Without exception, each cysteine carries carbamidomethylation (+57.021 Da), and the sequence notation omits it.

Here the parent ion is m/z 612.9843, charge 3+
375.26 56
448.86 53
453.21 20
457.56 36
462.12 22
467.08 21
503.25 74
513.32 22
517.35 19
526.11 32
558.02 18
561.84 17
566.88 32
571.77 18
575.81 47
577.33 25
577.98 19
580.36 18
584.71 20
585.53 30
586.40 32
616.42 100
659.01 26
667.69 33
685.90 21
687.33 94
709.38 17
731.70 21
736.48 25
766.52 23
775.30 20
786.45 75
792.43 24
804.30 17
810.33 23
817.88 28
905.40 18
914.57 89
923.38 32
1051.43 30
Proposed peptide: DSYTQNTIQVAIQSLR
Match confidence: 99%
PTMs: none; Formula: C78H129N23O28; Theoretical neutral mass: 1835.9377 Da; Precursor error: -3.6 ppm; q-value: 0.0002; Taxon: Mus musculus
Peak assignments:
mz,ion
375.26,y3
503.25,y4
616.42,y5
687.33,y6
786.45,y7
914.57,y8
457.56,y8++
685.90,y12++
736.48,y13++
817.88,y14++
467.08,b4
709.38,b6
810.33,b7
923.38,b8
462.12,b8++
1051.43,b9
526.11,b9++
575.81,b10++
667.69,b12++
731.70,b13++
775.30,b14++
905.40,b8-H2O
453.21,b8-H2O++
517.35,b9-H2O++
566.88,b10-H2O++
659.01,b12-H2O++
766.52,b14-H2O++

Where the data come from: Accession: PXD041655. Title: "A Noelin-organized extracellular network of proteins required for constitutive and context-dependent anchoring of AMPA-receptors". The study covers Mus musculus and Rattus norvegicus. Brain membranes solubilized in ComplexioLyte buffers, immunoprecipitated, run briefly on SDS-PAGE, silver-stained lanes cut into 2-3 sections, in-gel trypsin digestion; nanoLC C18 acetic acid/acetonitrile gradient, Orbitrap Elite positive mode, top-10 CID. Conditions of this sample: method: Orbitrap Elite, nanoLC-MS/MS, CID top-10, positive; genotype: wild type; treatment: affinity purification with anti-GluA1-4 antibody mix. enzyme=trypsin. Fragmentation mode: CID. Expect fragment mass errors of up to 0.5 m/z.